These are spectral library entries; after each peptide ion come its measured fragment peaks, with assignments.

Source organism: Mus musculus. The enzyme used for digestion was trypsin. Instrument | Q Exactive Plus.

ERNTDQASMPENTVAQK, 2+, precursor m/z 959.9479
147.113 31 y1+
200.103 14 int QA
227.103 11 int PE
257.160 14 y2-H2O+
258.145 33 y2-NH3+
275.170 9 y2+
341.144 9 int PEN
346.207 71 y3+
424.186 11
445.278 12 y4+
616.265 55 b5+
744.331 12 b6+
815.369 15 b7+
886.461 41 y8+
951.438 17 prec-NH3++
1005.439 37 a9+
1033.436 100 b9+
1303.628 16 y12+
1573.699 15 b14+
1574.704 27 b14+ iso1
1644.734 39 b15+
P(correct): 0.99